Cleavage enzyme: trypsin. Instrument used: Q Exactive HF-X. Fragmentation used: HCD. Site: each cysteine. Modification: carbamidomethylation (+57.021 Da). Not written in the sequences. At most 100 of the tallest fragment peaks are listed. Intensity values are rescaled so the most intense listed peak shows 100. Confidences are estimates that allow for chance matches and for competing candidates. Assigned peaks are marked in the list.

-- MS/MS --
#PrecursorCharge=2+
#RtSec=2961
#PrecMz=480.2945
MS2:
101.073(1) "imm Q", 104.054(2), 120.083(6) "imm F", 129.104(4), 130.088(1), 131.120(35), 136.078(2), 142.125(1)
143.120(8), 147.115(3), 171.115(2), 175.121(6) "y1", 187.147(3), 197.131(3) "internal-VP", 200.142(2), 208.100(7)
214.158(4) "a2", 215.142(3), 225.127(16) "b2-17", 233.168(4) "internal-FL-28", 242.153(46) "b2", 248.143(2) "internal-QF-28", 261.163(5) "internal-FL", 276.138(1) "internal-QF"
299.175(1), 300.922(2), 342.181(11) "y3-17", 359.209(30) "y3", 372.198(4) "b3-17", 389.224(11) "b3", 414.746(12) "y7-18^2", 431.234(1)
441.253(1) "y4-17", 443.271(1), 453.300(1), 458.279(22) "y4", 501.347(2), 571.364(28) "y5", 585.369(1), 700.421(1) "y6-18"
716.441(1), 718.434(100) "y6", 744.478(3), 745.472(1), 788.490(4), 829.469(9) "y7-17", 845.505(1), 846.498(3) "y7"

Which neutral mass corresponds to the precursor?
Neutral mass: 958.574 Da; formula: (m/z − 1.00728) × 2.

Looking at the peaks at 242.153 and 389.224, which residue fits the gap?
The residue matching the gap of 147.071 is phenylalanine (F), residue mass 147.068.

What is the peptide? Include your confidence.
* LQFLVPSR | 0.99

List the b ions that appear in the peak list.
b2 and b3.

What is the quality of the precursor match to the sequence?
The calculated value is m/z 480.2873, and the resulting error is +15.0 ppm.